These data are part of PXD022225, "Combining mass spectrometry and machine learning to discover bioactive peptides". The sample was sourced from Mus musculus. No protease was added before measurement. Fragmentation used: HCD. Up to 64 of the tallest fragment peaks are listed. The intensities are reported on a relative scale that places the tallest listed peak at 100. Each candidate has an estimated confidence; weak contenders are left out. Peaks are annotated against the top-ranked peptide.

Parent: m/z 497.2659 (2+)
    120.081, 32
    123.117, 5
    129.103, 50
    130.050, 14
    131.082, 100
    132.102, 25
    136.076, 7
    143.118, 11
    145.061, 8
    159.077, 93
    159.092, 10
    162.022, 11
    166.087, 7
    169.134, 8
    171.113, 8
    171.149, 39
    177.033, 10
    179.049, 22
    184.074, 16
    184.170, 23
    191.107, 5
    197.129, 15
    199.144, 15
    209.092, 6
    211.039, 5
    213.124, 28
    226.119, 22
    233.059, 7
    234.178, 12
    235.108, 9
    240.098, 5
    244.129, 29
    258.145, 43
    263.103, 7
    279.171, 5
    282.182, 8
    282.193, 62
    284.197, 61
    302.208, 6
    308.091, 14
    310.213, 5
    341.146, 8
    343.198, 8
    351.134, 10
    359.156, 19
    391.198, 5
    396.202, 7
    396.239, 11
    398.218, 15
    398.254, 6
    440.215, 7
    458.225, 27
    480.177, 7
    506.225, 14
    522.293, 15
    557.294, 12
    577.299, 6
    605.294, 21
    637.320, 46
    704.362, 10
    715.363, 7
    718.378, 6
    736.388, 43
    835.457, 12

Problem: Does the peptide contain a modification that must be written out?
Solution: No.

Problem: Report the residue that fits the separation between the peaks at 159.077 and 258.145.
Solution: The interval measures 99.068 and matches valine (V), residue mass 99.068.

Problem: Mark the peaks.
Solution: 120.08 is immonium F; 131.08 is a2; 132.10 is y1; 159.08 is b2; 258.15 is b3; 279.17 is y2; 343.20 is internal VDK; 359.16 is internal DKD; 391.20 is internal KDF; 458.23 is internal VDKD; 506.23 is internal DKDF; 522.29 is y4; 637.32 is y5; 715.36 is b7; 718.38 is y6-H2O; 736.39 is y6; 835.46 is y7

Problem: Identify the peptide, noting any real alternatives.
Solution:
#1 SAVVDKDFL | confident

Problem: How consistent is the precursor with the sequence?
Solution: The m/z calculates to 497.2662, so the error is -0.6 ppm.

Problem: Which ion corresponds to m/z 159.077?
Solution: The annotation at m/z 159.077 is b2, which stands for the first 2 residues (SA), charge 1+.